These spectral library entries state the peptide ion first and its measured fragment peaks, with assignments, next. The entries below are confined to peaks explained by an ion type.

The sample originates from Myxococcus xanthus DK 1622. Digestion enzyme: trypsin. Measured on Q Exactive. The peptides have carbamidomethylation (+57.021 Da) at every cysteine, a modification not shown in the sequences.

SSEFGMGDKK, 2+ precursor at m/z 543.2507
84.045, 214 [imm(E-18)]
84.082, 999 [imm(K-17)]
102.055, 832 [imm(E)]
104.053, 124 [imm(M)]
120.081, 196 [imm(F)]
129.102, 983 [y1-18]
130.086, 162 [y1-17]
147.076, 603 [a2]
147.113, 414 [y1]
157.061, 389 [b2-18]
175.072, 485 [b2]
189.087, 111 [internal SE-28]
199.071, 91 [internal SE-18]
217.082, 144 [internal SE]
244.130, 46 [internal DK]
257.197, 111 [y2-18]
275.208, 507 [y2]
286.103, 613 [b3-18]
304.115, 221 [b3]
361.118, 132 [internal GMGD]
390.237, 40 [y3]
391.699, 105 [y7(2+)]
432.193, 40 [internal MGDK]
447.211, 118 [y8-18(2+)]
447.258, 133 [y4]
456.218, 50 [y8(2+)]
578.297, 134 [y5]
635.317, 575 [y6]
764.367, 41 [y7-18]
782.386, 474 [y7]
911.425, 207 [y8]
Confidence: very high, 99%

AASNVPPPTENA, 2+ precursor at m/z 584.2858
87.056, 98 [imm(N)]
102.055, 94 [imm(E)]
115.087, 99 [a2]
143.082, 335 [b2]
187.071, 198 [y2-17]
204.098, 164 [y2]
283.140, 66 [internal SNV-18]
301.150, 225 [internal SNV]
326.144, 75 [b4-18]
344.156, 254 [b4]
372.188, 173 [internal ASNV]
398.203, 213 [internal SNVP]
415.230, 198 [a5]
426.199, 207 [b5-17]
443.226, 450 [b5]
522.260, 164 [internal PPPTE]
531.242, 210 [y5]
628.295, 678 [y6]
725.345, 999 [y7]
Confidence: very high, 99%

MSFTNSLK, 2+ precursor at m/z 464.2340
74.061, 29 [imm(T)]
84.081, 39 [imm(K-17)]
86.097, 189 [imm(L/I)]
104.053, 999 [imm(M)]
120.081, 207 [imm(F)]
129.102, 53 [y1-18]
130.087, 39 [y1-17]
147.113, 85 [y1]
191.085, 265 [a2]
201.069, 18 [b2-18]
207.113, 49 [internal SF-28]
216.098, 17 [internal TN]
219.080, 114 [b2]
221.128, 21 [internal FT-28]
235.107, 21 [internal SF]
249.123, 19 [internal FT]
260.197, 34 [y2]
285.118, 21 [internal TNS-18]
303.130, 28 [internal TNS]
347.229, 83 [y3]
348.137, 16 [b3-18]
355.194, 18 [y6(2+)]
389.710, 27 [y7-18(2+)]
461.272, 55 [y4]
562.319, 130 [y5]
691.371, 15 [y6-18]
709.388, 176 [y6]
778.404, 32 [y7-18]
796.420, 283 [y7]
Confidence: very high, 99%

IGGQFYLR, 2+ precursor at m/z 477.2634
84.045, 16 [imm(Q-17)]
86.097, 999 [imm(L/I)]
101.072, 38 [imm(Q)]
120.081, 108 [imm(F)]
136.076, 15 [imm(Y)]
143.118, 48 [a2]
158.093, 12 [y1-17]
171.113, 90 [b2]
175.119, 99 [y1]
186.087, 27 [internal GQ]
228.135, 16 [b3]
243.109, 24 [internal GGQ]
271.176, 12 [y2-17]
288.203, 25 [y2]
390.179, 12 [internal GGQF]
451.267, 50 [y3]
598.335, 90 [y4]
709.370, 10 [y5-17]
726.397, 16 [y5]
783.415, 78 [y6]
823.411, 23 [y7-17]
840.436, 327 [y7]
Confidence: very high, 99%

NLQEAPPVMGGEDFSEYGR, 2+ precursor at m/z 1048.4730
175.119, 41 [y1]
200.140, 138 [a2]
228.134, 98 [b2]
230.113, 23 [internal QE-28]
232.140, 29 [y2]
240.098, 23 [internal QE-18]
242.149, 35 [internal LQ]
258.109, 152 [internal QE]
294.180, 55 [internal PPV]
311.135, 56 [internal QEA-18]
329.145, 201 [internal QEA]
338.180, 19 [b3-18]
339.166, 37 [b3-17]
356.193, 162 [b3]
371.191, 27 [internal LQE]
395.205, 56 [y3]
425.223, 36 [internal PPVM]
468.208, 42 [b4-17]
485.236, 157 [b4]
528.278, 21 [a5]
538.258, 29 [b5-18]
539.247, 99 [b5-17]
556.274, 72 [b5]
611.277, 37 [y5]
722.307, 43 [y13(2+)]
758.341, 124 [y6]
770.839, 587 [y14(2+)]
873.374, 38 [y7]
1059.435, 32 [y9]
1116.460, 177 [y10]
1247.497, 132 [y11]
1346.577, 35 [y12]
1443.620, 158 [y13]
1522.678, 49 [y14-18]
1540.672, 999 [y14]
1611.707, 147 [y15]
1740.758, 72 [y16]
Confidence: very high, 99%

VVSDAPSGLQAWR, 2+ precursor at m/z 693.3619
159.113, 13 [internal VS-28]
169.097, 22 [internal AP]
171.113, 17 [internal GL]
171.149, 848 [a2]
175.119, 97 [y1]
185.092, 28 [internal PS]
187.108, 47 [internal VS]
199.144, 415 [b2]
203.066, 110 [internal SD]
274.103, 163 [internal SDA]
284.122, 36 [internal DAP]
286.176, 54 [b3]
302.134, 69 [internal VSD]
355.198, 23 [internal PSGL]
361.198, 46 [y2]
373.171, 231 [internal VSDA]
383.194, 35 [b4-18]
401.206, 60 [b4]
432.235, 56 [y3]
444.245, 62 [a5]
454.230, 22 [b5-18]
457.745, 213 [y8(2+)]
472.241, 55 [b5]
483.257, 16 [internal PSGLQ]
493.265, 38 [y9(2+)]
554.294, 16 [internal PSGLQA]
560.294, 63 [y4]
673.374, 26 [y5]
730.400, 81 [y6]
817.430, 127 [y7]
896.467, 24 [y8-18]
897.461, 35 [y8-17]
914.483, 999 [y8]
985.520, 266 [y9]
1100.546, 99 [y10]
1169.569, 24 [y11-18]
1187.580, 527 [y11]
Confidence: very high, 99%